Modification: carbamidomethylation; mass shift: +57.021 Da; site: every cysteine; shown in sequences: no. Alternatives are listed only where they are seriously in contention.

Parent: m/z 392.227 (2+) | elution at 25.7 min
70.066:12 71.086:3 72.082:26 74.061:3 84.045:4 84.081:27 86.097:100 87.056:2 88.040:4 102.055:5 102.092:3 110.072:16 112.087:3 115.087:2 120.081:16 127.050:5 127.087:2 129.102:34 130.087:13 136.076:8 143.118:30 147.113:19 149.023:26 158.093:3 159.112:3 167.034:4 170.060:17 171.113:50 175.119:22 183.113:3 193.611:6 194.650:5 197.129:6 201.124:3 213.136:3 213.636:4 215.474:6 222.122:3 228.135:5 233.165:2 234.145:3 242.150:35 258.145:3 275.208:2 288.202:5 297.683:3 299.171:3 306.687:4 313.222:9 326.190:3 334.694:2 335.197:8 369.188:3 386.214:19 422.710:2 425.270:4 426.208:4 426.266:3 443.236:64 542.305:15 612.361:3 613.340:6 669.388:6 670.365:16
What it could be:
#1 LGAVGPGGR	99%
PTMs: none | Molecular formula: C33H58N12O10 | Calculated mass: 782.4399 Da | Share of listed intensity explained: 57% | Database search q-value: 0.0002 | Species: Ectocarpus siliculosus | Observed mass: 782.439 Da | Residues whose order the peaks leave open: P6-G8
Peak identities: 86.10 is immonium L/I; 443.24 is y5; 171.11 is b2; 242.15 is b3; 143.12 is a2; 72.08 is immonium V; 175.12 is y1; 386.21 is y4; 670.37 is y8; 542.31 is y6; 70.07 is immonium P; 613.34 is y7; 193.61 is y4(2+); 228.14 is int(GAV); 426.21 is y5-NH3; 158.09 is y1-NH3; 369.19 is y4-NH3; 222.12 is y5(2+); 112.09 is immonium R-NH3

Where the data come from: The sample material stems from Ectocarpus siliculosus. Sample details: strain: Ec32; material: histones from isolated nuclei; extract: acid-extracted histones, SDS-PAGE gel band, protease digest. Enzyme used for proteolysis: trypsin. Fragmentation was carried out by HCD, with Q Exactive HF-X as the instrument.